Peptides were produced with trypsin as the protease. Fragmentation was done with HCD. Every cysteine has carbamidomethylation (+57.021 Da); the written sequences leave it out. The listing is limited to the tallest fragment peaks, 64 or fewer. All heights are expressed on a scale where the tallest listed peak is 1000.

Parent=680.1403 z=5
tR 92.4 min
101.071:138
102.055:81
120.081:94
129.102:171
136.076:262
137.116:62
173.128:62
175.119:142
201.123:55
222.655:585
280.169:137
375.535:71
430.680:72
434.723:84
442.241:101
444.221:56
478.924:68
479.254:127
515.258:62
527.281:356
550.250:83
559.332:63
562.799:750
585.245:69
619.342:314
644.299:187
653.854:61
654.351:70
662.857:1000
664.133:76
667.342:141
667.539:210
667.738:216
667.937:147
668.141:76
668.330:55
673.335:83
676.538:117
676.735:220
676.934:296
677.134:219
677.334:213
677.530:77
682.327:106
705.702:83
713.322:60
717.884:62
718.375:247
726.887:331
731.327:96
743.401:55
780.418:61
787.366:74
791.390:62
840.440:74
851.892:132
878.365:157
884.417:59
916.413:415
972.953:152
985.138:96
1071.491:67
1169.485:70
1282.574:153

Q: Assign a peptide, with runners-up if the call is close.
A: SRAEAESM(+15.99)YQIKYEELQSLAGKHGDDLRR (confidence 0.99)

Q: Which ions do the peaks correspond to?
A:
mz,ion
101.071,imm. Q
102.055,imm. E
136.076,imm. Y
173.128,internal SL-CO
175.119,y1
201.123,internal SL
222.655,y3 2+
280.169,y4 2+
375.535,y10 3+
430.680,b8-H2O 2+
434.723,y7 2+
442.241,y12 3+
444.221,b4
515.258,b5
527.281,y9 2+
550.250,internal KYEE
559.332,y4
562.799,y10 2+
585.245,b10 2+
619.342,y11 2+
644.299,b6
653.854,y12-H2O 2+
654.351,y12-NH3 2+
662.857,y12 2+
667.342,parent-CH4SO 5+
667.539,parent-CH4SO 5+ iso1
667.738,parent-CH4SO 5+ iso2
667.937,parent-CH4SO 5+ iso3
676.538,parent-H2O 5+
676.735,parent-NH3 5+
676.934,parent-NH3 5+ iso1
677.134,parent-NH3 5+ iso2
677.334,parent-NH3 5+ iso3
705.702,y18 3+
713.322,b7-H2O
717.884,y13-H2O 2+
718.375,y13-NH3 2+
726.887,y13 2+
731.327,b7
743.401,y19 3+
787.366,b13 2+
840.440,y21 3+
851.892,b14 2+
878.365,b8
916.413,b15 2+
972.953,b16 2+
1071.491,b18-H2O 2+
1169.485,b10
1282.574,b11

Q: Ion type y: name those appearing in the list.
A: y1, y3, y4, y7, y9, y10, y11, y12, y13, y18, y19 and y21.

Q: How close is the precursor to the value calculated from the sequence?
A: Calculation gives m/z 680.1378, hence an error of +3.6 ppm.